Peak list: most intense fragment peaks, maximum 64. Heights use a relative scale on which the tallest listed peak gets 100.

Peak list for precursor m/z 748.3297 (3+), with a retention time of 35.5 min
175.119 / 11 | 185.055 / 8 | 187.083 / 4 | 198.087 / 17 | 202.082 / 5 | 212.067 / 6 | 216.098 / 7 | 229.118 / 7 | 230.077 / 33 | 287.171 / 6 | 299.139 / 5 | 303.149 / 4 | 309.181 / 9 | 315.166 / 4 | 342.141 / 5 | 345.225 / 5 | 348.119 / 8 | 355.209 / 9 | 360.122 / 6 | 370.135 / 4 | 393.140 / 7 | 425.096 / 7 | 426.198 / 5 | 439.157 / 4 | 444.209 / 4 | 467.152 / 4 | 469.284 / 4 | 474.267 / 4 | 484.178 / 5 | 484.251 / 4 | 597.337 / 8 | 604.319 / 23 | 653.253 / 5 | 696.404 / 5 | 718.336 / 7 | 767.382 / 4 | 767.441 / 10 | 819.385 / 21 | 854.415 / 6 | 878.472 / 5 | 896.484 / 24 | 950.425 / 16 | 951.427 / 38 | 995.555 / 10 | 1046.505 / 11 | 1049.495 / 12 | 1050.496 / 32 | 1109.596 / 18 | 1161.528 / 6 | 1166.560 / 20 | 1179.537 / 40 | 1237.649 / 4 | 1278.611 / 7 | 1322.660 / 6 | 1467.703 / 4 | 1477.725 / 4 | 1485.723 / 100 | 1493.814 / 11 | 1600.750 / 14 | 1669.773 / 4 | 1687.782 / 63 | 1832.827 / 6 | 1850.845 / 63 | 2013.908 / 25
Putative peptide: DNYYSDYRPSQSYPANFR (99%)
PTMs: none; Cleavages seen: 11 of 17; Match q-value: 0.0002; Protein: HMA domain-containing protein (LOC112292404, A0A2K1JCR1); Stretches of unproven order: D1-N2, P9-Q11, P14-F17
Marked peaks: 175.119 (y1), 604.319 (y5), 767.382 (y6), 854.415 (y7), 1166.560 (y10), 1322.660 (y11), 1485.723 (y12), 1600.750 (y13), 1687.782 (y14), 1850.845 (y15), 2013.908 (y16), 230.077 (b2), 393.140 (b3), 1467.703 (y12-H2O), 1669.773 (y14-H2O), 1832.827 (y15-H2O), 212.067 (b2-H2O), 202.082 (a2)
Looks chimeric with: GSAVEVMTDEEGLR (2+), giving 216.098 (b3), 315.166 (b4), 345.225 (y3), 444.209 (b5), 474.267 (y4), 718.336 (y6), 819.385 (y7), 950.425 (y8), 1049.495 (y9)

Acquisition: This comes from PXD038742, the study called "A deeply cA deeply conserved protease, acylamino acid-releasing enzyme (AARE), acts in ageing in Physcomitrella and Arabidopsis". The sample: organism: Physcomitrella patens. The proteins were cleaved with trypsin. The mass spectrometer was Q Exactive.